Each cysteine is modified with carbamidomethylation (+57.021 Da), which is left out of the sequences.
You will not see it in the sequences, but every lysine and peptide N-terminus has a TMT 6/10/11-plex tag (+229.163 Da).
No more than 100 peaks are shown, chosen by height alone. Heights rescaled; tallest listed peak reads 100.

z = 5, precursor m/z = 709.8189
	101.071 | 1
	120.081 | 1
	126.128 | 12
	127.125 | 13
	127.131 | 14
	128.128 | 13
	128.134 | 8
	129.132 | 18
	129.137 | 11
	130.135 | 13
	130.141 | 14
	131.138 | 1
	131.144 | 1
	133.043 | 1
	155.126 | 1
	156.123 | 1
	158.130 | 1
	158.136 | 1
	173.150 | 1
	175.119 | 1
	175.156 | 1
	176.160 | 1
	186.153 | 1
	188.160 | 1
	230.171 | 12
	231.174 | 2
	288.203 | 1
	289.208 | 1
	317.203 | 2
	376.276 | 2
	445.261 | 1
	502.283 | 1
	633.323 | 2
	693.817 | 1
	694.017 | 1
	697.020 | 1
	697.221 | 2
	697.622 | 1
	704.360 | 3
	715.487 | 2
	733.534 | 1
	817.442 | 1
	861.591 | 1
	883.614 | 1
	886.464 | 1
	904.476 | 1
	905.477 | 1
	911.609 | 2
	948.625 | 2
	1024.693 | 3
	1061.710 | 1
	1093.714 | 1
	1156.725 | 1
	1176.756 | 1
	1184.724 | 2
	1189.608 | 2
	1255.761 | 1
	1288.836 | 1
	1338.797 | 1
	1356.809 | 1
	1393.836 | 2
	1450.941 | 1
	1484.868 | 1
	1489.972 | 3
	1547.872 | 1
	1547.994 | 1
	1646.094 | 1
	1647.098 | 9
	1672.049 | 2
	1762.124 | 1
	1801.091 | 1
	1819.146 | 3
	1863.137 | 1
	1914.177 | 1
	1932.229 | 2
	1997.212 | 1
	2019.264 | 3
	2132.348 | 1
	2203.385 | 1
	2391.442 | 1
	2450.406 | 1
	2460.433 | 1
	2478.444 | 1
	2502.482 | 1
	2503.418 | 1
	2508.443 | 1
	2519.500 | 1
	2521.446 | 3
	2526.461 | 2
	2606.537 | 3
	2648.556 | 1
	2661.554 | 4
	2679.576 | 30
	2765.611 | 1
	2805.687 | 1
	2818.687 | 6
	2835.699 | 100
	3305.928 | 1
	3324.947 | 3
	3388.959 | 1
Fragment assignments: y1+ 175.119; y10+ 1672.049; y11+ 1801.091; y12+ 1914.177; b3+ 715.487; b5+ 911.609; b6+ 1024.693; b7+ 1184.724; b8+ 1255.761; b9+ 1356.809; b10+ 1484.868; y13-CH4SO+ 1997.212; b9-H2O+ 1338.797; a5+ 883.614; a7+ 1156.725; precursor-CH4SO^5 697.020; Q immonium 101.071; C(cam) immonium 133.043; cleaved tag 230.171; reporter 126.128; reporter 127.125; reporter 127.131; reporter 128.128; reporter 128.134; reporter 129.132; reporter 129.137; reporter 130.135; reporter 130.141; reporter 131.138; reporter 131.144; cleaved tag isotope 231.174; precursor-CH4SO^5 isotope 697.221
Ranking:
1) AGKPVICATQM(+15.99)LESMIKKPRPTR (fair)
2) AGKPVICATQMLESM(+15.99)IKKPRPTR (speculative)
Positional isomers that this scan does not fully resolve.
Organism: Homo sapiens
Precursor neutral mass: 3544.058 Da

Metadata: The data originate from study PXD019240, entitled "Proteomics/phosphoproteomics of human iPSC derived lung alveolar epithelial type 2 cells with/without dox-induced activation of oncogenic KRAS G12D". The sample material stems from Homo sapiens. Protease used: trypsin. For these measurements the instrument was Q Exactive HF-X. Processing: isotope clusters collapsed and converted to charge 1; other peaks left as measured.